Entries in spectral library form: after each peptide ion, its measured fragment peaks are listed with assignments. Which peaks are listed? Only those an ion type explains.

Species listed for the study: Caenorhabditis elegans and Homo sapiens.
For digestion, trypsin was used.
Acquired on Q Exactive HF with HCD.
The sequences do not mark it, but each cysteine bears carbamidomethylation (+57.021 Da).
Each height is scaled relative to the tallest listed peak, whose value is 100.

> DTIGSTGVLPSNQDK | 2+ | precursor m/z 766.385
(1202.592;14.9) [y12],
(1058.545;10.0) [y10],
(957.512;19.3) [y9],
(801.410;36.9) [y7],
(757.374;14.9) [parent-H2O++],
(688.327;100.0) [y6],
(542.219;11.8) [internal PSNQD],
(504.239;11.8) [y4],
(312.155;23.5) [b3-H2O],
(258.143;10.3) [internal IGS],
(217.082;27.1) [b2],
(199.071;16.2) [b2-H2O],
(189.087;14.9) [a2],
(147.113;42.9) [y1],
(130.086;21.1) [y1-NH3],
(129.102;43.7) [y1-H2O]
Estimated probability: 99%

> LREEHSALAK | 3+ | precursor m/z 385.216
(823.409;10.9) [b7],
(528.279;35.3) [b4],
(500.284;18.7) [a4],
(489.303;18.1) [y5],
(468.748;8.9) [b8++],
(459.742;6.8) [b8-H2O++],
(412.206;55.8) [b7++],
(403.201;81.5) [b7-H2O++],
(402.269;9.3) [y4],
(399.232;9.3) [b3],
(379.212;17.1) [parent-H2O+++],
(376.688;74.9) [b6++],
(371.240;5.2) [a3],
(367.683;73.1) [b6-H2O++],
(343.198;6.2) [internal SALA],
(333.172;59.3) [b5++],
(331.234;9.1) [y3],
(324.165;4.8) [b5-H2O++],
(272.162;14.5) [internal SAL],
(270.192;6.5) [b2],
(256.166;6.1) [internal ALA],
(253.165;11.9) [b2-NH3],
(218.150;34.1) [y2],
(201.123;5.0) [y2-NH3],
(200.139;8.6) [y2-H2O],
(185.129;10.4) [internal AL],
(159.077;8.5) [internal SA],
(157.134;7.9) [internal AL-CO],
(147.113;52.9) [y1],
(131.081;5.0) [internal SA-CO],
(130.087;76.8) [y1-NH3],
(129.102;87.9) [y1-H2O],
(112.087;6.6) [imm(R-NH3)],
(110.072;89.0) [imm(H)],
(102.056;9.4) [imm(E)],
(86.097;53.1) [imm(L/I)],
(84.081;100.0) [imm(K-NH3)],
(84.045;10.7) [imm(E-H2O)]
Estimated probability: 99%

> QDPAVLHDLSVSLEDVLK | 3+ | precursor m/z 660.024
(1354.717;24.2) [y12],
(1217.659;42.0) [y11],
(1102.639;29.9) [y10],
(1059.514;16.9) [b10-NH3],
(989.550;48.7) [y9],
(972.477;16.0) [b9-NH3],
(902.521;27.8) [y8],
(867.986;41.7) [y16++],
(859.393;23.3) [b8-NH3],
(803.451;100.0) [y7],
(734.402;14.7) [y13++],
(716.420;28.0) [y6],
(677.865;36.7) [y12++],
(633.337;35.5) [internal PAVLHD],
(606.323;25.5) [b6-H2O],
(603.337;44.6) [y5],
(518.308;14.6) [internal PAVLH],
(494.227;18.6) [b5-NH3],
(493.241;26.5) [b5-H2O],
(474.293;32.5) [y4],
(465.245;14.8) [internal VLHD],
(445.192;38.0) [internal SLED],
(429.708;62.3) [b8-H2O++],
(395.156;42.0) [b4-NH3],
(394.171;15.3) [b4-H2O],
(381.249;16.3) [internal PAVL],
(372.196;18.7) [b7-H2O++],
(366.177;41.8) [internal LHD],
(359.265;25.9) [y3],
(358.159;17.1) [internal LED],
(344.145;15.4) [internal EDV],
(324.119;51.3) [b3-NH3],
(268.166;59.0) [internal PAV],
(260.197;60.7) [y2],
(253.093;36.1) [internal HD],
(251.150;32.8) [internal LH],
(244.093;58.6) [b2],
(227.066;57.3) [b2-NH3],
(226.082;75.5) [b2-H2O],
(216.098;44.7) [a2],
(201.124;33.2) [internal LS],
(187.108;14.2) [internal SV],
(173.128;29.3) [internal LS-CO],
(169.097;47.5) [internal PA],
(159.113;15.8) [internal SV-CO],
(147.113;52.1) [y1],
(141.102;18.4) [internal PA-CO]
Estimated probability: 99%

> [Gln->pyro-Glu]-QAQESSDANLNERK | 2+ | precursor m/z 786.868
(1262.585;20.0) [y11],
(1133.554;43.7) [y10],
(1116.528;9.6) [y10-NH3],
(1046.520;32.6) [y9],
(1029.492;5.9) [y9-NH3],
(959.494;19.8) [y8],
(844.466;31.7) [y7],
(827.436;5.1) [y7-NH3],
(778.350;15.5) [parent-NH3++],
(777.850;8.4) [parent-H2O++],
(773.424;22.8) [y6],
(756.400;9.3) [y6-NH3],
(659.383;10.5) [y5],
(631.797;5.1) [y11++],
(622.802;6.2) [y11-H2O++],
(567.282;16.4) [y10++],
(546.301;21.9) [y4],
(527.208;9.6) [b5],
(509.200;8.3) [b5-H2O],
(440.177;32.1) [b4],
(432.256;5.1) [y3],
(423.150;6.0) [b4-NH3],
(422.733;11.0) [y7++],
(311.135;100.0) [b3],
(303.212;16.6) [y2],
(283.141;14.1) [a3],
(258.108;23.2) [internal QE],
(244.093;5.7) [internal NE],
(240.098;11.2) [internal QE-H2O],
(228.135;5.8) [internal NL],
(216.099;7.2) [internal NE-CO],
(200.103;14.9) [internal AQ],
(186.087;15.9) [internal AN],
(183.077;16.0) [b2],
(155.081;6.6) [a2],
(147.113;22.9) [y1],
(130.087;10.6) [y1-NH3],
(129.103;22.2) [y1-H2O]
Estimated probability: 99%

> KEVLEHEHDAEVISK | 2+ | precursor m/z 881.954
(1529.751;23.3) [b13],
(1416.678;32.1) [b12],
(1293.620;14.7) [y11],
(1164.573;19.2) [y10],
(1117.524;19.9) [b9],
(872.931;15.4) [parent-H2O++],
(753.393;20.0) [y13++],
(736.398;11.7) [b6],
(708.841;55.3) [b12++],
(694.847;16.8) [y12-H2O++],
(659.310;100.0) [b11++],
(347.228;25.7) [y3],
(234.144;55.9) [y2],
(216.135;13.7) [y2-H2O],
(147.113;57.0) [y1],
(130.086;19.6) [y1-NH3],
(129.102;64.7) [y1-H2O]
Estimated probability: 99%